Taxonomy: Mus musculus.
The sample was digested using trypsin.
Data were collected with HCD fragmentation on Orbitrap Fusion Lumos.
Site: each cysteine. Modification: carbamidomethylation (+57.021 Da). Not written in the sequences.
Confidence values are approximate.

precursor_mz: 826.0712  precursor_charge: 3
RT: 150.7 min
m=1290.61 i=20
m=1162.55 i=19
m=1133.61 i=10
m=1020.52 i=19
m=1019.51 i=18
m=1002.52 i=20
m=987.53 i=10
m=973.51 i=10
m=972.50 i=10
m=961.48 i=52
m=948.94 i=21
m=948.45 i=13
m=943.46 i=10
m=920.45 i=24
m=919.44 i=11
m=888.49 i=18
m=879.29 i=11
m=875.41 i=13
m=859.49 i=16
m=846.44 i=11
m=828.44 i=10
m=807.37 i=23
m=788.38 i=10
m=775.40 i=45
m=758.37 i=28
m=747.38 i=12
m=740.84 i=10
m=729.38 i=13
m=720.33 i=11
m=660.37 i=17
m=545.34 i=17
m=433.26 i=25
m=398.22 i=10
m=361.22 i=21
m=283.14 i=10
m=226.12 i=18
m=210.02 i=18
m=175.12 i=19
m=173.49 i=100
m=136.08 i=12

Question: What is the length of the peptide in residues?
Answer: 22 residues long.

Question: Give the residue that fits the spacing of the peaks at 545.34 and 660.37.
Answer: The peaks are 115.03 apart, matching aspartate (D) with residue mass 115.03.

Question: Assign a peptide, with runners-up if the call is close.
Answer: {"HFLTFTVDPQGACNLDDALSVR": 0.99}

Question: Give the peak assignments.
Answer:
175.12  y1
226.12  int PQ
283.14  int PQG
361.22  y3
398.22  b3
545.34  y5
660.37  y6
729.38  b6-H2O
747.38  b6
758.37  y14++
775.40  y7
807.37  y15-NH3++
828.44  b7-H2O
846.44  b7
888.49  y8
943.46  b8-H2O
961.48  b8
1002.52  y9
1162.55  y10
1290.61  y12

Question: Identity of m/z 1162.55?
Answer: At m/z 1162.55 the ion is y10, which denotes the last 10 residues (CNLDDALSVR), charge 1+.

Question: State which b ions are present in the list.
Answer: b3, b6, b7 and b8.

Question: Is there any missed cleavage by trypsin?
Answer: No.

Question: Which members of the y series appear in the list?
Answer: y1, y3, y5, y6, y7, y8, y9, y10, y12 and y14.